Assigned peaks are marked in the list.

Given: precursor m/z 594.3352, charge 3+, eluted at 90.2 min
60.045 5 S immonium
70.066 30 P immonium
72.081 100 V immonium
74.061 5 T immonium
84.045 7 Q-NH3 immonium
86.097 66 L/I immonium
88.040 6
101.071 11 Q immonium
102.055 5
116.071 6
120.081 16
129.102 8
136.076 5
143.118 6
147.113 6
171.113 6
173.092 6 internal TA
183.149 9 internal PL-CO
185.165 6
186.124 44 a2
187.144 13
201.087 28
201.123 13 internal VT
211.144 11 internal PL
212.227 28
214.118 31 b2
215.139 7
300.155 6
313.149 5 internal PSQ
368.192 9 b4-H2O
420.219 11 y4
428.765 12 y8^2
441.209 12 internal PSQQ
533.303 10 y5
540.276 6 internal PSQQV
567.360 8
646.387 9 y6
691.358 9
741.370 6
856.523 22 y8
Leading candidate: NVTAPSQQVPLLLSASR
Confidence: highly likely, 90%
Also possible: -
Modified residues: none; Molecular formula: C77H133N23O25; Monoisotopic mass: 1779.9843 Da; Mass error: -0.3 ppm; Share of listed intensity explained: 71%; Bonds covered: 5 of 16; From protein: Phospholipase A-2-activating protein (CNAG_05084, J9VP10); Protein positions: 20-36; Taxon: Cryptococcus neoformans; Residues whose order the peaks leave open: N1-V2, T3-V9, P10-L11, S14-R17

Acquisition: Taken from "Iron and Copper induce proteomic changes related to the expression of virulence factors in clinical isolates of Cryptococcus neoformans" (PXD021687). Species of origin: Cryptococcus neoformans VNI. Sample details: strain: clinical isolate 2807 (VNI); material: cytoplasmic protein extract of yeast cells; medium: minimal medium. Proteins were cut into peptides with trypsin. The spectra were recorded on Q Exactive HF.